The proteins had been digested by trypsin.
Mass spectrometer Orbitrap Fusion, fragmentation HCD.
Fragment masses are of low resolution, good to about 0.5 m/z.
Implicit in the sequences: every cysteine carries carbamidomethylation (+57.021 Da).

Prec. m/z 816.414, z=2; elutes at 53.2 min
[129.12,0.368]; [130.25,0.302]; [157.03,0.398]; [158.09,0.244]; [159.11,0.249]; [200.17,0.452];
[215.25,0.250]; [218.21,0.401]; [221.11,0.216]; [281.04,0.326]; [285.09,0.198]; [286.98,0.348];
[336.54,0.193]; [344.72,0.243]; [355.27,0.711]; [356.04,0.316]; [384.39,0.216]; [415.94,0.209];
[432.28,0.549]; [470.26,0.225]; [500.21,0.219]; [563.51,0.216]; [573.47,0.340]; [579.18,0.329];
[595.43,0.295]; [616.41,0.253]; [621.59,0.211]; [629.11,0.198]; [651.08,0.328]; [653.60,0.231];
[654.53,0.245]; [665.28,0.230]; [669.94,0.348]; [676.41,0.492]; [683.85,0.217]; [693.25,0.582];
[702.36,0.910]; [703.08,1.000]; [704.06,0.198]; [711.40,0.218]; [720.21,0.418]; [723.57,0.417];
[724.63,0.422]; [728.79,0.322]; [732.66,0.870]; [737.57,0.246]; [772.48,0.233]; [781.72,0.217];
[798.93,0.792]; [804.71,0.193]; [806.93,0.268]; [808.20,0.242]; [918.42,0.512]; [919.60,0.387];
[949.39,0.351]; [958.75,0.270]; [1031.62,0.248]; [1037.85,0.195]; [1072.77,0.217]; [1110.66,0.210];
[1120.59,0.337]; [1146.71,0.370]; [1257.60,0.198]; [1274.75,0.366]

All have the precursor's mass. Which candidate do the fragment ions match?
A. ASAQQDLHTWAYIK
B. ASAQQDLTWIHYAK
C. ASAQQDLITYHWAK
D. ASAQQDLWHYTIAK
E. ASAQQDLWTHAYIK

D
Matched b and y ion counts: 9 for A, 9 for B, 10 for C, 14 for D and 9 for E.

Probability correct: 99%
Peak identities: y2 = 218.21; y4 = 432.28; y5 = 595.43; y6 = 732.66; y7 = 918.42; y8 = 1031.62; y9 = 1146.71; y10 = 1274.75; y11^2 = 702.36; y12^2 = 737.57; y1-18 = 129.12; y2-18 = 200.17; y10-17 = 1257.60; y10-18^2 = 629.11; y7 iso1 = 919.60